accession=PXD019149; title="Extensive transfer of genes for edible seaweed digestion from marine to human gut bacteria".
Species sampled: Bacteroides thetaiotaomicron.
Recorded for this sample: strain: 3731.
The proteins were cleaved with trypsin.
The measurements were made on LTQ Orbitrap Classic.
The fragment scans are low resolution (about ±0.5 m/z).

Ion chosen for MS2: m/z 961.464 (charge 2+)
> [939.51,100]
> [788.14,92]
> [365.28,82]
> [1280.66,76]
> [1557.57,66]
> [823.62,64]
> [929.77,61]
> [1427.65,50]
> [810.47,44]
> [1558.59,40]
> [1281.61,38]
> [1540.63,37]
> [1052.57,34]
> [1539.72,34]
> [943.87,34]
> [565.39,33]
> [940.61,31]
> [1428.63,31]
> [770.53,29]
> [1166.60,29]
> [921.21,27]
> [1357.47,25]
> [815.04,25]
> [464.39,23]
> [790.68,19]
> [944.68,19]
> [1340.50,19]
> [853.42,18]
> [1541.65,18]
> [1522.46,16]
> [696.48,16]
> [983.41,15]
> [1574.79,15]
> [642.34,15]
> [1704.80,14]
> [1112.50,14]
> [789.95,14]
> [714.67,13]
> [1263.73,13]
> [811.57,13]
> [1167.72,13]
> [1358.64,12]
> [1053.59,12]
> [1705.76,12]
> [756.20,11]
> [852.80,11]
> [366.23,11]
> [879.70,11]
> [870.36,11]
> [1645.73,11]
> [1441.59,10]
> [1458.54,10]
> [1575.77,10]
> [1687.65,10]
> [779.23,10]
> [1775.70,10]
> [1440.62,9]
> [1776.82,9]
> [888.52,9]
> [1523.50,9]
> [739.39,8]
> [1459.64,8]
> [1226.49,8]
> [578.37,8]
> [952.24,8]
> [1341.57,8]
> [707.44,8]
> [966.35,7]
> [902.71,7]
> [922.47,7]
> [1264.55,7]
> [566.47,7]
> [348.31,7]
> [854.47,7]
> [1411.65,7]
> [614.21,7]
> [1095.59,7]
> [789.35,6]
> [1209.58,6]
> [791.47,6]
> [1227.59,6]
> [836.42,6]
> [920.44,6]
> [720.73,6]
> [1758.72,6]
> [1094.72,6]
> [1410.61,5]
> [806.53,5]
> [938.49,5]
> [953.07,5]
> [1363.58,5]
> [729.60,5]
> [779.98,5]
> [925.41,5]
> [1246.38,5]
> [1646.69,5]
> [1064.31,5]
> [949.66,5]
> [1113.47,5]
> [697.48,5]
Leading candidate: YLAFM(+15.99)NNIENMTVFAK [0.99]
Intensity explained: 63%; Cleavages seen: 14 of 15; Protein match: Rubrerythrin (rbr, A0A0P0FUT1); Location: 136-151; Taxon: Bacteroides thetaiotaomicron; Observed mass: 1920.913 Da; Order taken from the database: Y1-L2
Matched peaks: y3 (365.28), y3 iso1 (366.23), y4 (464.39), y5 (565.39), y5 iso1 (566.47), b5 (642.34), y6 (696.48), y6 iso1 (697.48), b6-NH3 (739.39), y13++ (788.14), y7 (810.47), y7 iso1 (811.57), y14++ (823.62), b7-NH3 (853.42), b7-NH3 iso1 (854.47), b7 (870.36), y8-NH3 (922.47), y8 (939.51), y8 iso1 (940.61), b8 (983.41), y9 (1052.57), y9 iso1 (1053.59), b9-NH3 (1095.59), b9 (1112.50), b9 iso1 (1113.47), y10 (1166.60), y10 iso1 (1167.72), b10-NH3 (1209.58), b10 (1226.49), b10 iso1 (1227.59), y11-NH3 (1263.73), y11-NH3 iso1 (1264.55), y11 (1280.66), y11 iso1 (1281.61), b11-NH3 (1340.50), b11-NH3 iso1 (1341.57), y12-NH3 (1410.61), y12 (1427.65), y12 iso1 (1428.63), b12-H2O (1440.62), b12-NH3 (1441.59), b12 (1458.54), b12 iso1 (1459.64), b13-H2O (1539.72), y13 (1574.79), y13 iso1 (1575.77), y14 (1645.73), y14 iso1 (1646.69), b14 (1704.80), b14 iso1 (1705.76), b15-NH3 (1758.72), b15 (1775.70), b15 iso1 (1776.82)